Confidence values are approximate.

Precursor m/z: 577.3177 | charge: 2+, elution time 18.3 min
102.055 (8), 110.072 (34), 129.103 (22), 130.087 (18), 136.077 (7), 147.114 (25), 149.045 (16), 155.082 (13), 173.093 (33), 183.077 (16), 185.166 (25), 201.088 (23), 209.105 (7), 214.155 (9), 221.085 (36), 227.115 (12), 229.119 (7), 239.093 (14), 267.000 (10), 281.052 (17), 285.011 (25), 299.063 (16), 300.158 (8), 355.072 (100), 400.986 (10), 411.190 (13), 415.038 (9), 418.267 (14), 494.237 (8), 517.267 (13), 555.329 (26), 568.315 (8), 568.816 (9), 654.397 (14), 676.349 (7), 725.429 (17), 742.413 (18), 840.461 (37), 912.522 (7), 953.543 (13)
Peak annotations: 147.114 -> y1; 418.267 -> y4; 555.329 -> y5; 654.397 -> y6; 725.429 -> y7; 840.461 -> y8; 953.543 -> y9; 201.088 -> b2; 129.103 -> y1-H2O; 130.087 -> y1-NH3; 183.077 -> b2-H2O; 411.190 -> b4-H2O; 102.055 -> a1; 173.093 -> a2; 568.315 -> parent-H2O^2+; 209.105 -> internal-HA; 229.119 -> internal-LN[Deamidated]; 300.158 -> internal-ALN[Deamidated]; 110.072 -> imm H; 568.816 -> parent-H2O^2+ 13C
Best hit: EALN[Deamidated]AVHATVK
Estimated probability: 99%
Alternatives: none in contention
Theoretical neutral mass: 1152.6139 Da; Precursor error: +6.0 ppm; Cleavages seen: 7 of 10; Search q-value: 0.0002; Taxon: Saccharomyces cerevisiae; Observed mass: 1152.621 Da; Order not fixed by the main ion series: E1-A2, A8-V10

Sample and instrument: Species: Saccharomyces cerevisiae. The sample: material: mitochondria; genotype: wild type; method: Orbitrap Exploris 480, DDA positive mode. Proteins were proteolysed with trypsin. Peptide fragmentation: HCD.